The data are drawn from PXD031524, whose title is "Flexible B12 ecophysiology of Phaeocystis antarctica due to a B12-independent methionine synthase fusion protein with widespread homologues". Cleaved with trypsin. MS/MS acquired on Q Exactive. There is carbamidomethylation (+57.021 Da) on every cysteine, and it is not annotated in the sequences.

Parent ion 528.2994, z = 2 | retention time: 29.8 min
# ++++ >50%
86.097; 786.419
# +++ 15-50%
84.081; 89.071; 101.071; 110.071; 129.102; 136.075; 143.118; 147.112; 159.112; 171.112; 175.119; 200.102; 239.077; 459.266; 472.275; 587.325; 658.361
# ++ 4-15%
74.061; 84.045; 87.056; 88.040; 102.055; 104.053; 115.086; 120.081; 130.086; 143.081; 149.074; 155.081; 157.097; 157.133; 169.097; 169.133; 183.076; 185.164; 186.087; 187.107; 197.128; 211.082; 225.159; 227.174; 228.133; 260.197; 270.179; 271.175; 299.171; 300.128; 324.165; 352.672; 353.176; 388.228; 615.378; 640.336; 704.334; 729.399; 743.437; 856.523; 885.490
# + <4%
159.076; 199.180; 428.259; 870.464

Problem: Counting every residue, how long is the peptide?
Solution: The peptide has 11 residues.

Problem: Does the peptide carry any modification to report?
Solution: Negative.

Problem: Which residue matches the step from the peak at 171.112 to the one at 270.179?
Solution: Here the gap is 99.067, a match for valine (V) with its residue mass of 99.068.

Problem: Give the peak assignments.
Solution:
* 175.119 = y(1)
* 388.228 = y(3)
* 459.266 = y(4)
* 587.325 = y(5)
* 658.361 = y(6)
* 729.399 = y(7)
* 786.419 = y(8)
* 885.490 = y(9)
* 171.112 = b(2)
* 270.179 = b(3)
* 143.118 = a(2)
* 200.102 = GAA internal
* 228.133 = VGA internal
* 299.171 = VGAA internal
* 84.045 = imm(Q-NH3)
* 86.097 = imm(L/I)
* 87.056 = imm(N)
* 101.071 = imm(Q)

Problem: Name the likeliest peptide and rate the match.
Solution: GLVGAAQANVR [confident, 99%]

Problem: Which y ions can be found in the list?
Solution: y1, y3, y4, y5, y6, y7, y8 and y9.